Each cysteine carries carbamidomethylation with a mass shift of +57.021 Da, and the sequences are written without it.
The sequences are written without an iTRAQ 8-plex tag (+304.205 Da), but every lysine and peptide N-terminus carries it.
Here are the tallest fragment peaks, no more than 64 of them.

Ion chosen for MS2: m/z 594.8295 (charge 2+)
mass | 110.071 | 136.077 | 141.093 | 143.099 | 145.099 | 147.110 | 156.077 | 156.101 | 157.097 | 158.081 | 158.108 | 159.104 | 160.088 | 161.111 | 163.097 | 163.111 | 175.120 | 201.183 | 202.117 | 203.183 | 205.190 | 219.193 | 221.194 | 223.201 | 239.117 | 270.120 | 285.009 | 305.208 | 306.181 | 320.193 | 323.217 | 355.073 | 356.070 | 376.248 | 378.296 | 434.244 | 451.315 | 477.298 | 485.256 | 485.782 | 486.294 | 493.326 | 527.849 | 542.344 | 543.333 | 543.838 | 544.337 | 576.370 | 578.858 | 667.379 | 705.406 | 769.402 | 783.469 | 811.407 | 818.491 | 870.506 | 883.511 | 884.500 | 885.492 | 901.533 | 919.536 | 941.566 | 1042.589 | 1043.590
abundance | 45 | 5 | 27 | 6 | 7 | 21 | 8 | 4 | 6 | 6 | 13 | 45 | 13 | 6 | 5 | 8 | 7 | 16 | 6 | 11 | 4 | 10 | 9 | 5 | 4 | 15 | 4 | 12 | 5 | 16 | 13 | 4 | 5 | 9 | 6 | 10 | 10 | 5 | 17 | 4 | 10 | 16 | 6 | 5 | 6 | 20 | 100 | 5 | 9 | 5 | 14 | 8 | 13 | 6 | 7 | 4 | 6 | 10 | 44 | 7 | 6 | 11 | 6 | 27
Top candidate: ATVELTHN (prob. 0.65)
What each peak is: 110.071 is imm H, 270.120 is y2+, 376.248 is b1+, 477.298 is b2+, 576.370 is b3+, 705.406 is b4+, 818.491 is b5+, 901.533 is b6-H2O+, 919.536 is b6+

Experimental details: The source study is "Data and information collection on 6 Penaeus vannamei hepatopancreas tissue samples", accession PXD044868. Species: Penaeus vannamei. Sample details: material: hepatopancreas; treatment: white spot syndrome virus infection; time: 12 h post infection. Proteins were subjected to digestion with trypsin. Instrument: Q Exactive HF.